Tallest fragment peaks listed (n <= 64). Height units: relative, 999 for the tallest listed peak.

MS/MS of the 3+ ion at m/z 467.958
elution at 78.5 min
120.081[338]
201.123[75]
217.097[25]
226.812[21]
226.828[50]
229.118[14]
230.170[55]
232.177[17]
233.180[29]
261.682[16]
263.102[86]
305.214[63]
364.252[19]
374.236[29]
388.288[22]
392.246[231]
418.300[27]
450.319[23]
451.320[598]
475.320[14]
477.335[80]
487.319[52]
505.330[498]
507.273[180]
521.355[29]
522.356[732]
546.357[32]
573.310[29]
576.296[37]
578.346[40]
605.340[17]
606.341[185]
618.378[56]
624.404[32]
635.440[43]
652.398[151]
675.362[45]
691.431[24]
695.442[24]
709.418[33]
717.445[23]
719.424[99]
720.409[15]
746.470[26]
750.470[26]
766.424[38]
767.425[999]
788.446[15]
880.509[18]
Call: [TMTpro]-SLFDIAK[TMTpro]
Certainty: 0.50
Not ruled out: [TMTpro]-SIFDLAK[TMTpro] 0.50
These differ only by I and L, which have the same mass.
Annotated peaks for the first candidate:
b4: 767.425
y2: 522.356
y1: 451.320
b2: 505.330
immonium F: 120.081
b1: 392.246
b3: 652.398
internal-FD: 263.102
a2: 477.335
internal-DI-CO: 201.123
cleaved tag: 305.214
b2-H2O: 487.319
y3: 635.440
a3: 624.404
y4: 750.470
a1: 364.252
b5: 880.509
y2^2+: 261.682
internal-DI: 229.118

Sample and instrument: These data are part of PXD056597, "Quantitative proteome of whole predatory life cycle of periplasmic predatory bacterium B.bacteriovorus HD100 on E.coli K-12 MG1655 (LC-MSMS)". This one is from Bdellovibrio bacteriovorus HD100. Conditions of this sample: strain: HD100 and K-12 MG1655; material: cell pellet; genotype: wild type; medium: Ca/HEPES buffer. Protease used: trypsin. What were the spectra measured on? Orbitrap Fusion Lumos.